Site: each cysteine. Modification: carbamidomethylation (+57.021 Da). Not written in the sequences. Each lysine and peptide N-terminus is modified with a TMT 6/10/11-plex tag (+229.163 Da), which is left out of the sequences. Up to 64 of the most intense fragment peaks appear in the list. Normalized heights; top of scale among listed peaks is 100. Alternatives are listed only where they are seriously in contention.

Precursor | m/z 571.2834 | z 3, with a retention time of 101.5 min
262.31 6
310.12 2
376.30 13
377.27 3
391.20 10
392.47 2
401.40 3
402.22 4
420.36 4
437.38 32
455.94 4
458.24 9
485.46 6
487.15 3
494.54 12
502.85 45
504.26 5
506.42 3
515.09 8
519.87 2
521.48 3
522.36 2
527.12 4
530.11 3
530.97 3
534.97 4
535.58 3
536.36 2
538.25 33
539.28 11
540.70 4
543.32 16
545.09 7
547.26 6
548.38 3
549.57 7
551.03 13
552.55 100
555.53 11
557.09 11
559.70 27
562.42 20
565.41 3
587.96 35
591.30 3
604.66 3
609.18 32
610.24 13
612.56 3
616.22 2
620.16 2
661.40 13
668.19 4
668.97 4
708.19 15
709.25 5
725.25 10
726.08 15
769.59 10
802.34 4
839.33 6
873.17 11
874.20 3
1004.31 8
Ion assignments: 391.20: y3; 437.38: b7 2+; 487.15: a3; 502.85: b8 2+; 515.09: b3; 538.25: y4; 539.28: y4 13C; 543.32: b9-H2O 2+; 552.55: b9 2+; 587.96: b10 2+; 609.18: y5; 610.24: y5 13C; 616.22: b4; 661.40: b11 2+; 708.19: y6; 709.25: y6 13C; 726.08: b12 2+; 769.59: b13 2+; 802.34: b6; 839.33: y7; 873.17: b7; 874.20: b7 13C; 1004.31: b8
Possible sequences:
1. GMPTGEAMVAFESR - confident, 99%
Chemical formula: C70[13C]4H119N18[15N]O23S2; Mass error: +0.7 ppm; Intensity explained: 64%; Protein: RNA-binding protein 12 (RBM12, Q9NTZ6); Neutral mass: 1710.828 Da

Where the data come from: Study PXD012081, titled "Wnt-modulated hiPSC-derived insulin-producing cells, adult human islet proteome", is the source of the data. Organism(s): Homo sapiens. Conditions of this sample: run type: fraction series; material: hiPSC-derived pancreatic endocrine cells and adult pancreatic islets (mixed in TMT pool); extract: basic pH reversed-phase peptide fraction. Proteins were subjected to digestion with trypsin. Data were collected with CID fragmentation on Orbitrap Fusion. Fragment tolerance: 0.5 m/z.